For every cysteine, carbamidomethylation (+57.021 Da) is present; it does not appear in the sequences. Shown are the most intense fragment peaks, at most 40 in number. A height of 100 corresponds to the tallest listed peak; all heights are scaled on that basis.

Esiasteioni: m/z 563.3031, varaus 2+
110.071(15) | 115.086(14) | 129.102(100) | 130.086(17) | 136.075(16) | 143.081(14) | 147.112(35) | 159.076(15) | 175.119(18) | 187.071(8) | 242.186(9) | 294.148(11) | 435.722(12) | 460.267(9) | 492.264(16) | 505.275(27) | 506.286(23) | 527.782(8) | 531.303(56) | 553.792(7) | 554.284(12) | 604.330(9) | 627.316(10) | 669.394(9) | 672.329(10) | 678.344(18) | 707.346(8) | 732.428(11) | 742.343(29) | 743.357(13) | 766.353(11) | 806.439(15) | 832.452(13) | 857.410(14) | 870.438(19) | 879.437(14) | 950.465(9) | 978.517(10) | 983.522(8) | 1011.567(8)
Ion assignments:
  147.112 y_1 +K
  294.148 y_2 +M[Oxidation]
  627.316 y_5 +GLY
  742.343 y_6 +D
  870.438 y_7 +K
  435.722 y_7++
  983.522 y_8 +L
  492.264 y_8++
  527.782 y_9++ +A
  143.081 b_2 +AA
  669.394 b_7
  832.452 b_8 +Y
  129.102 y_1-H2O
  130.086 y_1-NH3
  678.344 y_6-CH4SO
  806.439 y_7-CH4SO
  460.267 y_8-CH4SO++
  115.086 a_2
  531.303 precursor-CH4SO++
  136.075 Y immonium
Leading candidate: AALKDGLYM[Oxidation]K
P(correct): 99%
Runners-up: none found
Modifications: oxidation on M9
Molecular formula: C50H84N12O15S
Mass error: +1.5 ppm
Intensity explained: 63%
Backbone bonds with an ion: 8 of 9
Observed mass: 1124.592 Da

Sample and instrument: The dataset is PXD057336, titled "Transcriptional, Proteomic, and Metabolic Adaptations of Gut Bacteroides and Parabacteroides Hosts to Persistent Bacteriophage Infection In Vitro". Proteins were proteolysed with trypsin. Precursors were fragmented using HCD; instrument: Orbitrap Exploris 480.